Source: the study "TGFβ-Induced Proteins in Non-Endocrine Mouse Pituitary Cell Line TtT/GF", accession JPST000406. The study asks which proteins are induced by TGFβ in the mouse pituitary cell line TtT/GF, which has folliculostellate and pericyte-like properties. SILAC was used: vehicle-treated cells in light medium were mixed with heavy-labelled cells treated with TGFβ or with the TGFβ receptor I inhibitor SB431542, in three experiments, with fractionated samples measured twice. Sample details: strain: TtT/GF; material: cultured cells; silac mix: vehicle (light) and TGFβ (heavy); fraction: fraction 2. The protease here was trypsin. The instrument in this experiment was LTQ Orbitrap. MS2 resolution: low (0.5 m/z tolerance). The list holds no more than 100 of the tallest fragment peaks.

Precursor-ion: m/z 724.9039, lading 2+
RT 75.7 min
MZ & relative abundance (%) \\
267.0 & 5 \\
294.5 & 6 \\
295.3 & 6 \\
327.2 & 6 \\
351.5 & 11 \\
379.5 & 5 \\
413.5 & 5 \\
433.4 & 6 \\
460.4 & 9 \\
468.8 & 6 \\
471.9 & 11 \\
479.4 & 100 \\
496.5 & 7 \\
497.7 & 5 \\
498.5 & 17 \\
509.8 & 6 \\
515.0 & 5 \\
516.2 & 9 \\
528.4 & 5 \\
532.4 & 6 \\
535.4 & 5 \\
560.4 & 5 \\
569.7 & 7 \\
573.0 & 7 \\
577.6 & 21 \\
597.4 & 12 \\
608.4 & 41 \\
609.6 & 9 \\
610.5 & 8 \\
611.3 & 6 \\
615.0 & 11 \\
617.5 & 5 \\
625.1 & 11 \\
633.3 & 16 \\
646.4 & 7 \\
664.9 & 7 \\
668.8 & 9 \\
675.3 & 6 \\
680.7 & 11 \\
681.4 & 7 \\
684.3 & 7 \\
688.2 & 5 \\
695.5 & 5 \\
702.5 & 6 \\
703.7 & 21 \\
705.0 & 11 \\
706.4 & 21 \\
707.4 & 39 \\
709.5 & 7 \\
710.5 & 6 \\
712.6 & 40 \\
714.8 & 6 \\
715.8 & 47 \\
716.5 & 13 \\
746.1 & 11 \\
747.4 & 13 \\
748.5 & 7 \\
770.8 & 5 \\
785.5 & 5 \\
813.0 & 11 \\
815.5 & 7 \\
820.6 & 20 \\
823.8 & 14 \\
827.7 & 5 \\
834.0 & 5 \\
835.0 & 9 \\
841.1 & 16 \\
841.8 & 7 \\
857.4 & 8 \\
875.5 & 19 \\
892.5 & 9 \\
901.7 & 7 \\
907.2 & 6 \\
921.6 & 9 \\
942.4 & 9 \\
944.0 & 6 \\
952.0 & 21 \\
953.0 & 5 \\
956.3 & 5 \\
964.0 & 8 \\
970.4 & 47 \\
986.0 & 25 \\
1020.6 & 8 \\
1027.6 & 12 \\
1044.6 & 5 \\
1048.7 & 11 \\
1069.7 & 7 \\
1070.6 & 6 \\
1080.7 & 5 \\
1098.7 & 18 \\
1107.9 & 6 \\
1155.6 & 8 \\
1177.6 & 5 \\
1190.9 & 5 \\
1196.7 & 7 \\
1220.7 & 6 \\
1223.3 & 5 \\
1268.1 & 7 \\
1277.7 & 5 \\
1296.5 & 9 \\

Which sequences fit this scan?
LSAEDLVLEGAGLR(+6.02) (confident)

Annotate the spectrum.
294.5 [y2]; 351.5 [y3]; 479.4 [y5]; 516.2 [b5]; 608.4 [y6]; 609.6 [y6 isotope]; 625.1 [y12++]; 668.8 [y13++]; 715.8 [prec-H2O++]; 820.6 [y8]; 970.4 [b9]; 1027.6 [b10]; 1048.7 [y10]; 1080.7 [b11-H2O]; 1098.7 [b11]; 1155.6 [b12]; 1177.6 [y11]